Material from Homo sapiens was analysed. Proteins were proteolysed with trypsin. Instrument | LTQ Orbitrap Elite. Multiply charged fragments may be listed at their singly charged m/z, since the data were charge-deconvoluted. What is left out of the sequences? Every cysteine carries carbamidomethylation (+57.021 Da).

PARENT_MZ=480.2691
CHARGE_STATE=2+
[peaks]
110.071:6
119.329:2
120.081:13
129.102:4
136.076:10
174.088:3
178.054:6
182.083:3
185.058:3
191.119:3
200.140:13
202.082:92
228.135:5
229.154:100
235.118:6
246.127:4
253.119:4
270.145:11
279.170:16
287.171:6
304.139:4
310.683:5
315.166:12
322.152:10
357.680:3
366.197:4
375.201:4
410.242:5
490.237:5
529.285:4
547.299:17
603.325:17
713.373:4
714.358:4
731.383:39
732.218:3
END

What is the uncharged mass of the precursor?
958.524 Da. Working: subtract the proton mass 1.00728 from the m/z, then multiply by 2.

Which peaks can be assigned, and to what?
229.154	y2
322.152	b3
490.237	b5
603.325	b6
731.383	b7
366.197	b7++
304.139	b3-H2O
713.373	b7-H2O
714.358	b7-NH3
357.680	b7-NH3++
235.118	int(PH)
410.242	int(PAIQ)
110.071	immonium H

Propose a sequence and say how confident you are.
SPHPAIQPL, 0.95

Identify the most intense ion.
The peak at m/z 229.154 belongs to y2, i.e. the last 2 residues (PL), charge 1+.

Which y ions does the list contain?
y2.

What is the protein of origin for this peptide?
Polyadenylate-binding protein 4 (PABPC4, Q13310), residues 531 to 539.